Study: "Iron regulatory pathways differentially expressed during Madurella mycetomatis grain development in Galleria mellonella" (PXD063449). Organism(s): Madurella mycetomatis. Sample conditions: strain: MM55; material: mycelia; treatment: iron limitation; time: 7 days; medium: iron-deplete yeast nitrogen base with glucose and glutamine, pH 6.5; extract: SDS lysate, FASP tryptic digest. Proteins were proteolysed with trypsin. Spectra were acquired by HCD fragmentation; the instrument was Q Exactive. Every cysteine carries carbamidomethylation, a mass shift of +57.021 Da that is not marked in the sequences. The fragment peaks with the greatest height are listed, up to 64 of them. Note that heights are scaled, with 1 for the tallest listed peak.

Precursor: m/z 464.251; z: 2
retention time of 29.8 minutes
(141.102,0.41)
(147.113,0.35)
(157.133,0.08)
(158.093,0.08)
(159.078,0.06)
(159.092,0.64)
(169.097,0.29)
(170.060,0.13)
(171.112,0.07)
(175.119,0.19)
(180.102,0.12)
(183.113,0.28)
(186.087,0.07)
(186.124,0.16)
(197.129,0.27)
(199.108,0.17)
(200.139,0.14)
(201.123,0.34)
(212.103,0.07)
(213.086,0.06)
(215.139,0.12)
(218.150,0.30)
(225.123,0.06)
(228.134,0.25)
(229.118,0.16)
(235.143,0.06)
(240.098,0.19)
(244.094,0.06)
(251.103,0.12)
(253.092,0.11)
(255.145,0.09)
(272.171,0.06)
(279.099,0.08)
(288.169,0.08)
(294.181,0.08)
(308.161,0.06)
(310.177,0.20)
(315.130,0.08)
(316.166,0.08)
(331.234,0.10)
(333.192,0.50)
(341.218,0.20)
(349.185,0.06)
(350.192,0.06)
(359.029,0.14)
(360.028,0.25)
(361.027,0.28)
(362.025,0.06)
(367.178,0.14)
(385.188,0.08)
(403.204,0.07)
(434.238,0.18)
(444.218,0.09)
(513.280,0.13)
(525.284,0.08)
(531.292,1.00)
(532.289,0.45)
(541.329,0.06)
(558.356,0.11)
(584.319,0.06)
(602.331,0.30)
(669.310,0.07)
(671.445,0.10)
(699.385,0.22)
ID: LDPAPTWK
Probability correct: 99%
Calculated mass: 926.4862 Da; Explained intensity: 39%; Bonds covered: 6 of 7; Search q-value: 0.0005; Protein match: La protein (MMYC01_203680, A0A175W6L2); Protein positions: 249-256; Precursor neutral mass: 926.487 Da
Peak annotations: 531.292 y4, 159.092 imm(W), 333.192 y2, 147.113 y1, 201.123 a2, 602.331 y5, 699.385 y6, 434.238 y3, 229.118 b2, 367.178 PTW-H2O internal, 513.280 y4-H2O, 316.166 y2-NH3, 385.188 PTW internal, 350.192 y6^2, 308.161 b3-H2O, 584.319 y5-H2O